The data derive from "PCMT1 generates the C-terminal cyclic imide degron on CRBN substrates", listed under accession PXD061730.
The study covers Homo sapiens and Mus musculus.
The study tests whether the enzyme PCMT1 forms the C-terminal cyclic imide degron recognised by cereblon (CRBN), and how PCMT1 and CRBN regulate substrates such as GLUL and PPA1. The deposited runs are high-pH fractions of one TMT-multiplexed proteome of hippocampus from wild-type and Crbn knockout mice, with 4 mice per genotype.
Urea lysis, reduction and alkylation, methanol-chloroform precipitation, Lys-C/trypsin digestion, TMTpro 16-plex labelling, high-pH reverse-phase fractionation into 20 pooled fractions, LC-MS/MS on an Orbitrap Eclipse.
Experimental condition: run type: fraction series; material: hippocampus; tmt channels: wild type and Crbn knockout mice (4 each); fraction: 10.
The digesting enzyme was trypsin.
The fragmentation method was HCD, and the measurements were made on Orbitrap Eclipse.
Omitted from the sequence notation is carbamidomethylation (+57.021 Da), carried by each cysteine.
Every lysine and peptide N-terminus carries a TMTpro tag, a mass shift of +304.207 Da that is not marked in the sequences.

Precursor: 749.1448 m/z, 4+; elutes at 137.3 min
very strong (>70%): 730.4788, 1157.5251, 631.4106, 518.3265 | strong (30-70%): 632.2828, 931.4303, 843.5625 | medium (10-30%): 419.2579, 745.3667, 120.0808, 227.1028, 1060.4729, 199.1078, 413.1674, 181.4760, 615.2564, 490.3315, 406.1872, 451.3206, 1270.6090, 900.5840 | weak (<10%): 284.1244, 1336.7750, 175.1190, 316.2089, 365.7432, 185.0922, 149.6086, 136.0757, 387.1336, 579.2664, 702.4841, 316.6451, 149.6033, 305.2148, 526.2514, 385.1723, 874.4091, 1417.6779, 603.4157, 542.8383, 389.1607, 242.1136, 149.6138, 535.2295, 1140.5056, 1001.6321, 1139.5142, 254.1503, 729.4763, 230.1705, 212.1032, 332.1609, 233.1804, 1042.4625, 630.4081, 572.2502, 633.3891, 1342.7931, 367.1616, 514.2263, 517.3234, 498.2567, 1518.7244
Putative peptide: NVLVIGTTGSQTTFLPEGELPECAR (firm, 99%)
Mods: only the fixed ones; Elemental formula: C124[13C]7H214N32[15N]2O43S; Calculated monoisotopic mass: 2992.5500 Da; Share of listed intensity explained: 83%; Cleavages seen: 19 of 24; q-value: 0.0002
Assigned peaks: 175.1190 (y1 +R), 406.1872 (y3 +CA), 535.2295 (y4 +E), 632.2828 (y5 +P), 316.6451 (y5(2+)), 745.3667 (y6 +L), 874.4091 (y7 +E), 931.4303 (y8 +G), 1060.4729 (y9 +E), 1157.5251 (y10 +P), 579.2664 (y10(2+)), 1270.6090 (y11 +L), 1417.6779 (y12 +F), 1518.7244 (y13 +T), 419.2579 (b1 +N), 518.3265 (b2 +V), 631.4106 (b3 +L), 730.4788 (b4 +V), 843.5625 (b5 +I), 900.5840 (b6 +G), 1001.6321 (b7 +T), 389.1607 (y3-NH3), 615.2564 (y5-NH3), 1042.4625 (y9-H2O), 1139.5142 (y10-H2O), 1140.5056 (y10-NH3), 490.3315 (a2), 603.4157 (a3), 702.4841 (a4), 199.1078 (int(PE-CO)), 227.1028 (int(PE)), 284.1244 (int(PEG)), 387.1336 (int(PEC)), 413.1674 (int(PEGE)), 526.2514 (int(PEGEL)), 120.0808 (immonium F), 305.2148 (tag ion)